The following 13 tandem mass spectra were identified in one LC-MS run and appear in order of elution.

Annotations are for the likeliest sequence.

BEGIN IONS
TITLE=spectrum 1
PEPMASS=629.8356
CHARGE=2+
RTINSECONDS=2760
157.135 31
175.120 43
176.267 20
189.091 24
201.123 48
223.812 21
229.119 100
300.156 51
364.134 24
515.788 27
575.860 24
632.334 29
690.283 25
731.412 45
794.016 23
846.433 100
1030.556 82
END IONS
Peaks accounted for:
175.120  y1
632.334  y5
731.412  y6
846.433  y7
1030.556  y9
229.119  b2
300.156  b3
201.123  a2
Suggested sequence: VEAIDVEEAKR (99%)
Mods: none
Chemical formula: C53H91N15O20
Bond coverage: 6 of 10
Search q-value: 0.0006
Precursor neutral mass: 1257.657 Da

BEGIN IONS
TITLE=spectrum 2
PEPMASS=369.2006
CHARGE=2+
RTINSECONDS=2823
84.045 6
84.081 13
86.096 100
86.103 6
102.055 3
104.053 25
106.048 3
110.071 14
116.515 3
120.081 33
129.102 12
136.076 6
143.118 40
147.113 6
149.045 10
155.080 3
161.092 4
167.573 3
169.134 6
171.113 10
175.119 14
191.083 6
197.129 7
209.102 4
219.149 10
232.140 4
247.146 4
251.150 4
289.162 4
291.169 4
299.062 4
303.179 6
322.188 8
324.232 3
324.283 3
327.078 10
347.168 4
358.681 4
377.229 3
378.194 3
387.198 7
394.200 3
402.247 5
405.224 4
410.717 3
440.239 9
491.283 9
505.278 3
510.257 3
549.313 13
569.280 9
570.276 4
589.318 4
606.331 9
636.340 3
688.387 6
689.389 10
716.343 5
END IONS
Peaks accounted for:
175.119  y1
232.140  y2
289.162  y3
402.247  y4
549.313  y5
636.340  y6
161.092  a2
86.096  imm(L/I)
120.081  imm(F)
Suggested sequence: TSFLGGR (99%)
Mods: none
Chemical formula: C32H52N10O10
Bond coverage: 6 of 6
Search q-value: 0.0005
Precursor neutral mass: 736.387 Da

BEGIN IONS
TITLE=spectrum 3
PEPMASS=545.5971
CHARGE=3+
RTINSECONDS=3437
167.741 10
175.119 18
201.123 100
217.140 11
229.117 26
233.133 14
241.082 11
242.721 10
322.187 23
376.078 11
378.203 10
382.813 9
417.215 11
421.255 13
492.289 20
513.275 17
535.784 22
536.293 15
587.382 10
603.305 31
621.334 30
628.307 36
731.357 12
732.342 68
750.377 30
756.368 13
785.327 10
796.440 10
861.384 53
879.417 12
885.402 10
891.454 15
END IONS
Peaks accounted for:
175.119  y1
322.187  y2
421.255  y3
492.289  y4
621.334  y5
750.377  y6
879.417  y7
513.275  b4
628.307  b5
756.368  b6
885.402  b7
Suggested sequence: RINEDQEEEAVFR (99%)
Mods: none
Chemical formula: C68H107N21O26
Bond coverage: 9 of 12
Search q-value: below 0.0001
Precursor neutral mass: 1633.769 Da

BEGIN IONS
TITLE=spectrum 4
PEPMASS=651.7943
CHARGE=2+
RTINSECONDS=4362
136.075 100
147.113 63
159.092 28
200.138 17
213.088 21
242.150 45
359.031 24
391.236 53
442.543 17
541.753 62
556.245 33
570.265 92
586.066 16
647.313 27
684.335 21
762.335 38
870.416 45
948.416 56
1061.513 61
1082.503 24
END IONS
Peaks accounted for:
147.113  y1
556.245  y4
684.335  y5
870.416  y6
1082.503  y8
541.753  y8 2+
570.265  y9 2+
213.088  int(PD)
136.075  imm(Y)
159.092  imm(W)
Suggested sequence: YGPDWKDMYK (99%)
Mods: none
Chemical formula: C61H83N13O17S
Bond coverage: 6 of 9
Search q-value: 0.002
Precursor neutral mass: 1301.574 Da

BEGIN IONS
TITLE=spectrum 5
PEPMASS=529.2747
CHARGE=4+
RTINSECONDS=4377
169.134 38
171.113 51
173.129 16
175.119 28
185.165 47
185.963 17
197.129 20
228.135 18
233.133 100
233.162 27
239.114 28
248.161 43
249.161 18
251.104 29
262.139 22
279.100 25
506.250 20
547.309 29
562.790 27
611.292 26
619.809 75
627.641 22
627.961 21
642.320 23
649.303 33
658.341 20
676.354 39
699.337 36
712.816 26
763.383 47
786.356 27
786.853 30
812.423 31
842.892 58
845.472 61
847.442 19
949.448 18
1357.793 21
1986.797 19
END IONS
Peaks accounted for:
248.161  y2
547.309  y5
676.354  y6
763.383  y7
279.100  b2
506.250  b8 2+
562.790  b9 2+
619.809  b10 2+
658.341  y6-H2O
611.292  b10-NH3 2+
251.104  a2
Suggested sequence: DYIQKHPELNISEEGITK (90%)
Mods: none
Chemical formula: C93H148N24O32
Bond coverage: 8 of 17
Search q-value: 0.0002
Precursor neutral mass: 2113.070 Da

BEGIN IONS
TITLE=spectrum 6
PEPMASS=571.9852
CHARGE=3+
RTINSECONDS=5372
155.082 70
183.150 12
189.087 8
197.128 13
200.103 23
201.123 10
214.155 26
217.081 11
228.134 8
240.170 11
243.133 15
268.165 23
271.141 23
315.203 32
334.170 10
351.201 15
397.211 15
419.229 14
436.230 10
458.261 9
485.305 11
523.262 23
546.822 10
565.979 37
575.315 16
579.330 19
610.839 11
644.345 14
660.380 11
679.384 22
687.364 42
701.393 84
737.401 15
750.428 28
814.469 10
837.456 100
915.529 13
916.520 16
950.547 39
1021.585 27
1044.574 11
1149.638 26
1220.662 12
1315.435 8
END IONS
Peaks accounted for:
701.393  y6
351.201  y6 2+
814.469  y7
915.529  y8
458.261  y8 2+
1044.574  y9
579.330  y10 2+
687.364  y12 2+
610.839  b11-H2O 2+
214.155  a2
565.979  p-H2O 3+
Suggested sequence: QLVSELETLPKDVSR (90%)
Mods: none
Chemical formula: C74H128N20O26
Bond coverage: 6 of 14
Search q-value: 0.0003
Precursor neutral mass: 1712.934 Da

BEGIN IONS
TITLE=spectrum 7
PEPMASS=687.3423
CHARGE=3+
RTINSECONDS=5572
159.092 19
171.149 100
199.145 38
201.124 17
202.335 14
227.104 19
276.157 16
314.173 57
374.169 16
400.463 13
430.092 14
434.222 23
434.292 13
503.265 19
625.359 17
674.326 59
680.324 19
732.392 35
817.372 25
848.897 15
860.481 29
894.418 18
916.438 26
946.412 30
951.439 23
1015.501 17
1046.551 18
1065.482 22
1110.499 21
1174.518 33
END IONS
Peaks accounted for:
503.265  y5
674.326  y7
894.418  y9
951.439  y10
1065.482  y11
625.359  b6
Suggested sequence: APITELLEQNGGYGNSGPSR (90%)
Mods: none
Chemical formula: C87H138N26O32
Bond coverage: 6 of 19
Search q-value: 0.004
Precursor neutral mass: 2059.005 Da

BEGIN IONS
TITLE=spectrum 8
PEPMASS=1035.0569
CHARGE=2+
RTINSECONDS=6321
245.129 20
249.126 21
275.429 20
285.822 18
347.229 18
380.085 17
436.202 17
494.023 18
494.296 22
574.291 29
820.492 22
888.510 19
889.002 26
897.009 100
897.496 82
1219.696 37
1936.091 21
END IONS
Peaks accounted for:
347.229  y3
494.296  y4
820.492  y7
1219.696  y11
897.009  y16 2+
249.126  a2
245.129  int(PF)
Suggested sequence: FEPFSNKGQTLVVQFTVK (90%)
Mods: none
Chemical formula: C97H149N23O27
Bond coverage: 5 of 17
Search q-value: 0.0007
Precursor neutral mass: 2068.099 Da

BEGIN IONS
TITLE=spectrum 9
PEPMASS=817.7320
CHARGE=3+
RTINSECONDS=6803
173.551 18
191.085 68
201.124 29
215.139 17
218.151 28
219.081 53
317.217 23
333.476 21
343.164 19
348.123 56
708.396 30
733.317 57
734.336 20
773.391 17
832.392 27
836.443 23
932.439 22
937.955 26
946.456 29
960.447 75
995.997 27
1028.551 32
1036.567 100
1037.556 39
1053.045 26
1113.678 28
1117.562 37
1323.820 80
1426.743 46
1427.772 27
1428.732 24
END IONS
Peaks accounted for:
218.151  y2
1028.551  y10
1426.743  y13
946.456  y17 2+
995.997  y18 2+
219.081  b2
348.123  b3
932.439  b16 2+
201.124  y2-NH3
773.391  y14-H2O 2+
937.955  y17-NH3 2+
191.085  a2
343.164  int(EAAA)
Suggested sequence: SMELVQAEHPDWPETLVEAAAK (90%)
Mods: none
Chemical formula: C108H167N27O36S
Bond coverage: 8 of 21
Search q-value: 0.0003
Precursor neutral mass: 2450.174 Da

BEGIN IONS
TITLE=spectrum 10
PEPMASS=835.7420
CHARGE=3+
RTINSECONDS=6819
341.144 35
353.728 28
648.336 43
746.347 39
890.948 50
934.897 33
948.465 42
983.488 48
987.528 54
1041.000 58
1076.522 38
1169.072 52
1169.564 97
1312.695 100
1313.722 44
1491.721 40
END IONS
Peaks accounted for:
648.336  y10 2+
890.948  y15 2+
983.488  y17 2+
1041.000  y18 2+
1076.522  y19 2+
1169.072  y21 2+
1169.564  y21 2+ isotope
Suggested sequence: APGQADANGEALDNVFFESLQRR (90%)
Mods: none
Chemical formula: C107H165N33O37
Bond coverage: 6 of 22
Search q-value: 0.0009
Precursor neutral mass: 2504.204 Da

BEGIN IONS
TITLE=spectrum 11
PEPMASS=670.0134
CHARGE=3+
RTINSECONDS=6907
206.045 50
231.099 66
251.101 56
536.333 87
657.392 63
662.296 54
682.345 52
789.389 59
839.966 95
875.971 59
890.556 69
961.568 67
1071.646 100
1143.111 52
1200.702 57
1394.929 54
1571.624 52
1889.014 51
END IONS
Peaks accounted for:
1071.646  y9
536.333  y9 2+
1200.702  y10
657.392  y11 2+
839.966  y14 2+
231.099  a2
Suggested sequence: EEASDYLELDTIKNLVR (90%)
Mods: none
Chemical formula: C87H142N22O32
Bond coverage: 4 of 16
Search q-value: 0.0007
Precursor neutral mass: 2007.018 Da

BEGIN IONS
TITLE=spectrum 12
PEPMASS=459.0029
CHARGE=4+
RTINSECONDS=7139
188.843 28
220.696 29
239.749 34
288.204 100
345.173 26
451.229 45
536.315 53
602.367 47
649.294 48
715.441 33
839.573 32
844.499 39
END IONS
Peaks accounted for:
288.204  y2
602.367  y5
715.441  y6
844.499  y7
536.315  y9 2+
649.294  b5
Suggested sequence: NKYQDILNEIAKDIR (90%)
Mods: none
Chemical formula: C80H133N23O26
Bond coverage: 6 of 14
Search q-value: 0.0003
Precursor neutral mass: 1831.982 Da

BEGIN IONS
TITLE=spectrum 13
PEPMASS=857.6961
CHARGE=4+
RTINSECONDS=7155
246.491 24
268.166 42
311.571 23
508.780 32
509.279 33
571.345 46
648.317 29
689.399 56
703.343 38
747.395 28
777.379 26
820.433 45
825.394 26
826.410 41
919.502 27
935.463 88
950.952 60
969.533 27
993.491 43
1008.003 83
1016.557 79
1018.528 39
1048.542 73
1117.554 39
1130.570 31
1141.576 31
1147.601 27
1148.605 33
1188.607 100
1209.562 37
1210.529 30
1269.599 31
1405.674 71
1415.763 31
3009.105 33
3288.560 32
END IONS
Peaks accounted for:
689.399  y6
820.433  y7
935.463  y8
1048.542  y9
1147.601  y10
1008.003  y19 2+
747.395  y21 3+
648.317  b5
1117.554  b9
1188.607  b10
950.952  b17 2+
1130.570  y10-NH3
268.166  int(VAP)
1148.605  y10 isotope
Suggested sequence: AYYHLLEQVAPKGDEEGIPAVVIDMSGLREK (90%)
Mods: none
Chemical formula: C153H243N39O48S
Bond coverage: 10 of 30
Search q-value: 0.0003
Precursor neutral mass: 3426.755 Da

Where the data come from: The material is from Mus musculus. The digesting enzyme was trypsin. Mass spectrometer Orbitrap Exploris 480, fragmentation HCD.